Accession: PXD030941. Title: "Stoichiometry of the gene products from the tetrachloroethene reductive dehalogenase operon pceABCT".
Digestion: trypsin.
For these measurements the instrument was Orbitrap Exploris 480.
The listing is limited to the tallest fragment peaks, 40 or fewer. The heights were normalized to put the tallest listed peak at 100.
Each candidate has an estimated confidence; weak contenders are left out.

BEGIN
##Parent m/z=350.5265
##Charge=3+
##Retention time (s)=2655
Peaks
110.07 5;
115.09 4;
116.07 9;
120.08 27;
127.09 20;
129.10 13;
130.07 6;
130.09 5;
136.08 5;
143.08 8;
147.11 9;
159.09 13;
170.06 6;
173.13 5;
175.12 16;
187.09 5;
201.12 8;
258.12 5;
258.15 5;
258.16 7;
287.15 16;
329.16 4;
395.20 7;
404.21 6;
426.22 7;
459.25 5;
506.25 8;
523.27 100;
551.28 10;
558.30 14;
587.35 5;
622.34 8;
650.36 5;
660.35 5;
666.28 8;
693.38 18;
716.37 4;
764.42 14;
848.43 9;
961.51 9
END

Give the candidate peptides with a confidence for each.
VWAAVPNHR
Estimated confidence: confident

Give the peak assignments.
110.07 (immonium H) | 115.09 (int. AA-CO) | 143.08 (int. AA) | 159.09 (immonium W) | 175.12 (y1) | 258.12 (int. WA) | 258.16 (a2) | 329.16 (int. WAA) | 426.22 (y3) | 506.25 (y4-NH3) | 523.27 (y4) | 622.34 (y5) | 693.38 (y6) | 764.42 (y7)